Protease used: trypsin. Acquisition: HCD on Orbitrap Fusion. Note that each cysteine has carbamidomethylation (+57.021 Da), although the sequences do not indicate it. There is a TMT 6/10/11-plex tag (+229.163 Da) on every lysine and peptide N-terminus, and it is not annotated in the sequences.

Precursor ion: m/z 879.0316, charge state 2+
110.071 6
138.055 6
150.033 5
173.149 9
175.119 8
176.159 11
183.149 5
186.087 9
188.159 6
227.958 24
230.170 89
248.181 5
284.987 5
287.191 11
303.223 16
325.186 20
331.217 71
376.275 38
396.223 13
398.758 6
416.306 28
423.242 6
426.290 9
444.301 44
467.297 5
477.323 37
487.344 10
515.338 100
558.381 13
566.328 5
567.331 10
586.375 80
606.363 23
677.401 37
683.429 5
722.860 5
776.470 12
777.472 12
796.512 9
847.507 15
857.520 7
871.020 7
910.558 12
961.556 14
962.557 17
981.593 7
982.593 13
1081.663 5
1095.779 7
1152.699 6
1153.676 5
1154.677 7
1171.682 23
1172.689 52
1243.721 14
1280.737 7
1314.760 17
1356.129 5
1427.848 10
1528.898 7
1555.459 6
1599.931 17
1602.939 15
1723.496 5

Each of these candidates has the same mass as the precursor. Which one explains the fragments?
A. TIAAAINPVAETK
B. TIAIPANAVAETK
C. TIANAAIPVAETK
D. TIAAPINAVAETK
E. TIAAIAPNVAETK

TIAAPINAVAETK, candidate D.

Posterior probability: 99%
Assigned peaks: y1 +K 376.275; y2 +T 477.323; y3 +E 606.363; y4 +A 677.401; y5 +V 776.470; y6 +A 847.507; y7 +N 961.556; y9 +PI 1171.682; b1 +T 331.217; b2 +I 444.301; b3 +A 515.338; b4 +A 586.375; b5 +P 683.429; b6 +I 796.512; b7 +N 910.558; b8 +A 981.593; b11 +VAE 1280.737; y9-H2O 1153.676; b2-H2O 426.290; a1 303.223; a2 416.306; a3 487.344; a4 558.381; internal NA 186.087; internal PIN 325.186; internal APIN 396.223; internal PINAVA 566.328; cleaved tag 230.170; y5+i 777.472; y9-H2O+i 1154.677